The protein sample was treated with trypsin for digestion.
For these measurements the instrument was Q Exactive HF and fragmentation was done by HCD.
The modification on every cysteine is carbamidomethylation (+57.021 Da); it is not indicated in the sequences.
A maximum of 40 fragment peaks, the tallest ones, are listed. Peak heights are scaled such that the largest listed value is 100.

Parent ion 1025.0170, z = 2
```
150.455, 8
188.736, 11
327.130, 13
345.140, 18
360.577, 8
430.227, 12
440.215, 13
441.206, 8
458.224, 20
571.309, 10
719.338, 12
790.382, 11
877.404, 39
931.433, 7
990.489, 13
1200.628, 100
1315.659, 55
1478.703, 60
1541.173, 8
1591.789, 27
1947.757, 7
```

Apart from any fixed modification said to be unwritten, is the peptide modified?
Nope.

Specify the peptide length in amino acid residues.
Length: 18 residues.

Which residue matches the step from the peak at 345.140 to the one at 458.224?
gap=113.084; residue=leucine or isoleucine (L/I); residue mass=113.084

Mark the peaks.
mz,ion
719.338,y6
790.382,y7 +A
877.404,y8 +S
990.489,y9 +L
1200.628,y11 +PL
1315.659,y12 +D
1478.703,y13 +Y
1591.789,y14 +L
345.140,b3 +ETN
458.224,b4 +L
571.309,b5 +L
327.130,b3-H2O
440.215,b4-H2O
441.206,b4-NH3
430.227,a4

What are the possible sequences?
ETNLLYDPLLSASSNQQR - very strong

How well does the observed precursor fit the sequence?
Computed m/z 1025.0160, giving +1.0 ppm error.